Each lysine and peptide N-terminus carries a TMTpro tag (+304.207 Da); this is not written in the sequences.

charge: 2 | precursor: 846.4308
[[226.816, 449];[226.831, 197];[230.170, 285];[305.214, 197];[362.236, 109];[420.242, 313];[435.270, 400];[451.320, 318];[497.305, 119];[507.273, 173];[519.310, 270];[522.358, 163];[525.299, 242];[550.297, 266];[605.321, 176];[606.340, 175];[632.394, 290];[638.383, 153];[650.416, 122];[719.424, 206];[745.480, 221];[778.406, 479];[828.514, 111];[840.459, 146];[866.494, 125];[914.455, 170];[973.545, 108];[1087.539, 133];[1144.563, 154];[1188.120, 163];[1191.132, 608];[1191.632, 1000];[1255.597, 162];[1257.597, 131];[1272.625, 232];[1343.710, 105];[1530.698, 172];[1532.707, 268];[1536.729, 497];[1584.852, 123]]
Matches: {"DQGPPDLDDIFR": "99%"}
Calculated mass: 1690.8487 Da | Matched intensity: 29% | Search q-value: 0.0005 | Precursor neutral mass: 1690.847 Da | Residues the ladder does not order: P4-D6, L7-D8, I10-R12
Marked peaks:
| m/z | ion |
|---|---|
| 305.214 | whole tag |
| 420.242 | b1 |
| 435.270 | y3 |
| 550.297 | y4 |
| 605.321 | b3 |
| 778.406 | y6 |
| 914.455 | b6 |
| 1087.539 | y9 |
| 1144.563 | y10 |
| 1255.597 | y11-NH3 |
| 1257.597 | b9 |
| 1272.625 | y11 |
Further peaks fit a co-eluting peptide: SDVLFNFNK [z=2] - y1 451.320, b2 507.273, b3 606.340, b4 719.424, b5 866.494, y5 973.545

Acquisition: The peptides come from proteins digested with trypsin. What were the spectra measured on? Orbitrap Fusion Lumos.